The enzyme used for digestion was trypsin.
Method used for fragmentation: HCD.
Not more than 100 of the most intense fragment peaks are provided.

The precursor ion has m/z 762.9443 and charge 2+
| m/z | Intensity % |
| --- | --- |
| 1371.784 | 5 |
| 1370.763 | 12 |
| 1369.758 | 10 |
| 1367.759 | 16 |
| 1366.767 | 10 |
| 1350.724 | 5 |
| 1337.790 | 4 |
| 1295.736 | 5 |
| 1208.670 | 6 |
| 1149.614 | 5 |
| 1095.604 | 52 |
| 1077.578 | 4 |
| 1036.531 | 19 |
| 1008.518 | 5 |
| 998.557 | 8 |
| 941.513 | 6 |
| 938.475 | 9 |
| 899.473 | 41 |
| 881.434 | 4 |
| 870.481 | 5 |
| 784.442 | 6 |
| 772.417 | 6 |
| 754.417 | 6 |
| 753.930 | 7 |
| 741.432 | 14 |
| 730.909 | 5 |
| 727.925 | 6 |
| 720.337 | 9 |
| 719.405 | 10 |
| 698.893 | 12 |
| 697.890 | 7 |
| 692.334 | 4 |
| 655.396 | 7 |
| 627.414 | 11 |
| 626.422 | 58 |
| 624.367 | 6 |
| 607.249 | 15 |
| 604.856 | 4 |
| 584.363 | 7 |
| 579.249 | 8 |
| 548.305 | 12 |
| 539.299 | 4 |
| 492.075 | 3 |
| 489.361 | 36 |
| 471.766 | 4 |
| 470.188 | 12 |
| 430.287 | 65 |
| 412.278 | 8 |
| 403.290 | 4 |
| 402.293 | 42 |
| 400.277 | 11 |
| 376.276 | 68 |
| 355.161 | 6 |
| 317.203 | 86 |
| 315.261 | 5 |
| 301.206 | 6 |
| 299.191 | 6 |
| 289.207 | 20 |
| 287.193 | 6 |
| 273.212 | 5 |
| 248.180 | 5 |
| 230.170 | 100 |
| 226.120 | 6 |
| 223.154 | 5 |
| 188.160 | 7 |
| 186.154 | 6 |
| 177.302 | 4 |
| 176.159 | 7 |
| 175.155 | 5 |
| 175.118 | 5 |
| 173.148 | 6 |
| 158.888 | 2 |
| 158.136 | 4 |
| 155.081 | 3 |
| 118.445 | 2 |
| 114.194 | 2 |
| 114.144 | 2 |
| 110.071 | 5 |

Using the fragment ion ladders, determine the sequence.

For precursor m/z 762.9443 and charge 2+: neutral mass 1523.874 Da.

Reading the y ions from the C-terminus, with water plus a proton (19.018) as the start:
y1 376.276: +357.258 = K(+229.16)
y2 489.361: +113.085 = L/I
y3 626.422: +137.061 = H
y5 870.481: +244.059 = a gap that fits D + E (order open)
y(n) 998.557: +128.076 = a gap that fits Q, or A + G (order open)
y(n) 1095.604: +97.047 = P
Last y -> MH+ (whole peptide): 429.28 = a gap that fits L/I + S, or T + V, after taking off the terminal +229.16 (order open)

b ladder, starting at 1.007 for a proton, read from the N-terminus:
b1 317.203: +316.196 = S with the terminal +229.16
b2 430.287: +113.084 = L/I
b4 584.363: +154.076 = a gap that fits G + P (order open)
b5 655.396: +71.033 = A
b6 784.442: +129.046 = E
b7 899.473: +115.031 = D
b8 1036.531: +137.058 = H
b9 1149.614: +113.083 = L/I
End of the b ladder to MH+ - H2O: 357.26 = K(+229.16)

Given the precursor mass, the b ion at 584.363 and the y ion at 998.557 break bonds that are 57.03 apart: G

Sequence matched: (tmt)-SLPGAEDHIK(tmt) (theoretical mass 1523.871 Da). Caveat: nothing in these steps tells L from I.

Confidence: 99%
Fragment assignments: 376.276 is y1 | 489.361 is y2 | 626.422 is y3 | 870.481 is y5 | 998.557 is y7 | 1095.604 is y8 | 548.305 is y8²⁺ | 317.203 is b1 | 430.287 is b2 | 584.363 is b4 | 655.396 is b5 | 784.442 is b6 | 899.473 is b7 | 1036.531 is b8 | 1149.614 is b9 | 539.299 is y8-H2O²⁺ | 412.278 is b2-H2O | 289.207 is a1 | 402.293 is a2 | 155.081 is internal PG | 226.120 is internal PGA | 355.161 is internal PGAE | 470.188 is internal PGAED | 607.249 is internal PGAEDH | 110.071 is immonium H | 230.170 is intact tag